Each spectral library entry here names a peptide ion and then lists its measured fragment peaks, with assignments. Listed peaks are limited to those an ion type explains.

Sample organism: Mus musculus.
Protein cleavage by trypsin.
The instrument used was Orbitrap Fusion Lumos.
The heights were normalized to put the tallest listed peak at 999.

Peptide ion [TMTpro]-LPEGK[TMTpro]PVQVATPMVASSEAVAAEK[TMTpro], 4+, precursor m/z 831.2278
197.128	69	internal-PV
201.105	85	internal-PM-CO
229.100	168	internal-PM
288.118	45	internal-SEA
305.214	349	whole tag
325.187	102	internal-PVQ
328.168	117	internal-PMV
390.303	87	a1
399.204	46	internal-PMVA
418.298	431	b1
451.319	655	y1
580.361	252	y2
644.392	55	b3
651.399	356	y3
716.424	46	internal-PEGK[TMTpro]
722.435	351	y4
821.506	54	y5
1133.715	976	b5
1329.837	290	b7
1457.894	503	b8
1556.963	407	b9
1627.999	594	b10
1711.037	288	b11-H2O
1729.048	999	b11
1957.142	148	b13
Confidence: 99%

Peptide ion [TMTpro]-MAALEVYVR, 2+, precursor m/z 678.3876
136.075	999	imm. Y
158.092	103	y1-NH3
175.119	646	y1
257.160	95	y2-NH3
305.214	490	whole tag
436.253	197	b1
507.293	142	b2
536.319	331	y4
578.328	212	b3
691.412	199	b4
820.455	447	b5
919.520	307	b6
1082.595	97	b7
1355.757	963	p
Confidence: 99%

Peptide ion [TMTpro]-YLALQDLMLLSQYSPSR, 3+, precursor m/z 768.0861
175.118	74	y1
185.092	28	internal-SP
201.123	38	internal-LS
216.097	53	internal-SQ
242.149	56	internal-LQ
244.092	225	internal-QD
305.214	45	whole tag
342.177	135	y3-NH3
357.176	199	internal-LQD
359.203	165	y3
379.160	24	internal-SQY
429.209	44	y4-NH3
440.282	39	a1
446.235	167	y4
468.277	170	b1
581.361	314	b2
609.298	175	y5
624.402	25	a3
652.398	999	b3
720.329	30	y6-NH3
737.356	134	y6
765.481	626	b4
807.366	25	y7-NH3
824.388	514	y7
893.539	121	b5
919.456	43	y8-H2O
937.471	351	y8
1008.566	900	b6
1032.542	27	y9-H2O
1050.555	250	y9
1121.650	189	b7
1181.594	185	y10
1252.689	68	b8
1294.677	37	y11
1409.703	37	y12
Confidence: 99%

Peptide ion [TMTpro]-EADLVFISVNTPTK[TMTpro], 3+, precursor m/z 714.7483
120.080	367	imm. F
201.123	38	internal-IS
216.097	68	internal-NT
233.164	61	internal-FI-CO
261.159	29	internal-FI
305.214	132	whole tag
325.213	51	y3²⁺
434.256	78	b1
451.319	426	y1
552.367	163	y2
620.320	426	b3
649.419	472	y3
705.410	43	a4
733.403	673	b4
750.468	65	y4
804.476	67	a5
832.472	999	b5
846.497	29	y5-H2O
864.508	70	y5
951.546	50	a6
979.539	324	b6
1092.620	32	b7
1161.644	75	b8-H2O
Confidence: 99%

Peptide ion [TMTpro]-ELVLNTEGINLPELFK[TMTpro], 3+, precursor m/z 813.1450
120.080	320	imm. F
198.087	92	internal-NT-H2O
199.107	128	internal-PE-CO
216.097	71	internal-NT
227.102	264	internal-PE
228.134	105	internal-LN
305.214	218	whole tag
340.186	110	internal-LPE
434.256	230	b1
451.319	904	y1
547.340	496	b2
598.387	569	y2
618.413	93	a3
628.395	51	b3-H2O
646.408	999	b3
711.471	308	y3
759.492	683	b4
840.513	130	y4
873.535	150	b5
937.566	227	y5
1085.609	114	b7-H2O
1273.731	52	b9
Confidence: 99%